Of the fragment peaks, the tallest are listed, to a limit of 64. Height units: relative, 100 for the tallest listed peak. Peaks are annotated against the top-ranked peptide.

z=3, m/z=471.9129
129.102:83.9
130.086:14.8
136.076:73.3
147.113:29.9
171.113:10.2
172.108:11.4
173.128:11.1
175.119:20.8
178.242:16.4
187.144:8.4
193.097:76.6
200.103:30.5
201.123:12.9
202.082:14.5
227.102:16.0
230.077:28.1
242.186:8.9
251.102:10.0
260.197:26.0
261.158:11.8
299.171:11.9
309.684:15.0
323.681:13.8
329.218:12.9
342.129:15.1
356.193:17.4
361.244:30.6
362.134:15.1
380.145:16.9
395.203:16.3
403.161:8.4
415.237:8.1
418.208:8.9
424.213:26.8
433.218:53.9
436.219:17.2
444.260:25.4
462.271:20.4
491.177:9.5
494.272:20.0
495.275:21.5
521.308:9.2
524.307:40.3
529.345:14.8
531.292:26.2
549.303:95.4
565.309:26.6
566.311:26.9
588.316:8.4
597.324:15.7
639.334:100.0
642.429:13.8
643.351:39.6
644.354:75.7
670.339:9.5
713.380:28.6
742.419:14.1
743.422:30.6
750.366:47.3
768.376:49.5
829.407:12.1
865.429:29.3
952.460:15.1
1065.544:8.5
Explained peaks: 147.11 y1 +K | 260.20 y2 +L | 361.24 y3 +T | 524.31 y4 +Y | 639.33 y5 +D | 768.38 y6 +E | 865.43 y7 +P | 433.22 y7 2+ | 952.46 y8 +S | 1065.54 y9 +L | 597.32 y10 2+ +K | 462.27 b4 | 549.30 b5 +S | 323.68 b6 2+ +P | 129.10 y1-H2O | 130.09 y1-NH3 | 242.19 y2-H2O | 750.37 y6-H2O | 424.21 y7-H2O 2+ | 588.32 y10-H2O 2+ | 670.34 y11-NH3 2+ | 444.26 b4-H2O | 531.29 b5-H2O | 193.10 a2 | 521.31 a5 | 173.13 int(LS-CO) | 201.12 int(LS) | 227.10 int(PE) | 329.22 int(KLS) | 342.13 int(PED) | 362.13 int(DYT-H2O) | 380.15 int(DYT) | 136.08 immonium Y
Proposed sequence: GYKLSPEDYTLK
Reliability: confident, 99%
Mods: none; Monoisotopic mass: 1412.7187 Da; Mass error: -1.3 ppm; Intensity explained: 63%; From protein: Cathepsin D (CTSD, P07339); Measured neutral mass: 1412.717 Da; Residues whose order the peaks leave open: G1-Y2

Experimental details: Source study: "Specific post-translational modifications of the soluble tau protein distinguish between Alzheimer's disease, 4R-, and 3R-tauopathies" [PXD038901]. Source organism: Homo sapiens. Digested with trypsin. Spectra from Orbitrap Fusion Lumos, fragmentation method HCD.